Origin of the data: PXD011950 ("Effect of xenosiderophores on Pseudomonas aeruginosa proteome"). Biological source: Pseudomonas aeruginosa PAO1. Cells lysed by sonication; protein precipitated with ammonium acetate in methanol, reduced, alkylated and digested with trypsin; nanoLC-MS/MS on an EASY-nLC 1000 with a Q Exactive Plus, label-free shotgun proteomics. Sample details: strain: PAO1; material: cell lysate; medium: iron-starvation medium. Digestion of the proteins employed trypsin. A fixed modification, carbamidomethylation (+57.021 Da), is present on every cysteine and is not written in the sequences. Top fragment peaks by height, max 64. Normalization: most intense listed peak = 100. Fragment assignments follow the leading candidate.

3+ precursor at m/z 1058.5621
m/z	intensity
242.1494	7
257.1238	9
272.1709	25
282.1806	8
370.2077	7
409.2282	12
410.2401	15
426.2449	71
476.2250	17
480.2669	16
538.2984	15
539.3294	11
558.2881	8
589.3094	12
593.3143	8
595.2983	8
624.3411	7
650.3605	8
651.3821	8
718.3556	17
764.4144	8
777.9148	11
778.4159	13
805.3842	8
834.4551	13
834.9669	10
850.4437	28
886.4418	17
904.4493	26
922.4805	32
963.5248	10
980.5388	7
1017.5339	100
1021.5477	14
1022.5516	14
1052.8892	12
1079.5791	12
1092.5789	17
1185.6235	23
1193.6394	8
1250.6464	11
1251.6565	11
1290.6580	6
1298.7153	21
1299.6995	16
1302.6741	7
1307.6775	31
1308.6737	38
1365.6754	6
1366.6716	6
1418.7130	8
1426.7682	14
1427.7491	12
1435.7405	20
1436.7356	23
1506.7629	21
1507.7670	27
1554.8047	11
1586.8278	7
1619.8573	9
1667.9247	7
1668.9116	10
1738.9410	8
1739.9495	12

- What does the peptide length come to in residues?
  The peptide is 32 residues long.

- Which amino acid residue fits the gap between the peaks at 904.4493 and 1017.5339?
  The residue matching the gap of 113.0846 is leucine or isoleucine (L/I), residue mass 113.0841.

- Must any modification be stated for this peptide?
  Yes, modified as follows: cyclisation to pyroglutamate on the N-terminus.

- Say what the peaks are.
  {"int LQ": 242.15, "int QQ": 257.12, "y2": 272.17, "int LPA": 282.18, "int LQQ": 370.21, "y3": 409.23, "int PALQ": 410.24, "b5": 476.23, "y4": 480.27, "int PALQQ": 538.30, "b6": 589.31, "b12^2": 593.31, "int PALQQL": 651.38, "b7": 718.36, "y7": 764.41, "b15^2": 777.91, "b15^2 iso1": 778.42, "b8": 805.38, "b16^2": 834.46, "b9-H2O": 886.44, "b9": 904.45, "y9": 922.48, "b10": 1017.53, "y10": 1021.55, "y10 iso1": 1022.55, "precursor-NH3^3": 1052.89, "y11": 1092.58, "b12": 1185.62, "y12": 1193.64, "y13": 1250.65, "y13 iso1": 1251.66, "y14-NH3": 1290.66, "b13": 1298.72, "y14": 1307.68, "y14 iso1": 1308.67, "y15-NH3": 1418.71, "b14": 1426.77, "y15": 1435.74, "y15 iso1": 1436.74, "y16": 1506.76, "y16 iso1": 1507.77, "b15": 1554.80, "y17": 1619.86, "b16": 1667.92, "b17": 1738.94, "b17 iso1": 1739.95}

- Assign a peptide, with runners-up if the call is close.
  #1 [Gln->pyro-Glu]-QAGVHIESVLPALQQLAQGGTAVGTGINAHPR [99%]